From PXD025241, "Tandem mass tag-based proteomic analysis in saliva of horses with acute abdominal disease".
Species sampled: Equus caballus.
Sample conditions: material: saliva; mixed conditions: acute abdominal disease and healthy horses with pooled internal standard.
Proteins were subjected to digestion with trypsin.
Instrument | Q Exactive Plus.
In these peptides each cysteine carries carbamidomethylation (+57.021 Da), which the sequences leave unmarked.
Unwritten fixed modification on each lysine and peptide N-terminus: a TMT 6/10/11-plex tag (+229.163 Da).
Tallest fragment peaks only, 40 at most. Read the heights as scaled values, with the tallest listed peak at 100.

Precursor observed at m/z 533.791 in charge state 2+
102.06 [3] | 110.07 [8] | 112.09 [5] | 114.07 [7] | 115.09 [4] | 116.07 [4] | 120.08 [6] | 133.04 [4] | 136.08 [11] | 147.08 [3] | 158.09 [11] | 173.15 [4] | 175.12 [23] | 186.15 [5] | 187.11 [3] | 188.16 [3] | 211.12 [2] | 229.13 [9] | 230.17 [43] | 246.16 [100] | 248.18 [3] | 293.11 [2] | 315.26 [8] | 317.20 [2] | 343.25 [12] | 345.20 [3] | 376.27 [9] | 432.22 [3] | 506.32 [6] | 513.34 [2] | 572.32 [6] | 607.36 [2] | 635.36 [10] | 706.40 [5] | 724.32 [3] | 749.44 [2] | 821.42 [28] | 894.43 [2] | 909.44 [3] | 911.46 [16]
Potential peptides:
1. LYEAGER (good, 95%)
Mods: only the fixed ones | Formula: C44[13C]4H76N11[15N]O15 | Intensity explained: 37% | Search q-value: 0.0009
Identified fragments: 175.12 y1 +R | 432.22 y4 +AGE | 343.25 b1 +L | 506.32 b2 +Y | 635.36 b3 +E | 706.40 b4 +A | 158.09 y1-NH3 | 315.26 a1 | 607.36 a3 | 102.06 immonium E | 112.09 immonium R-NH3 | 136.08 immonium Y | 230.17 intact tag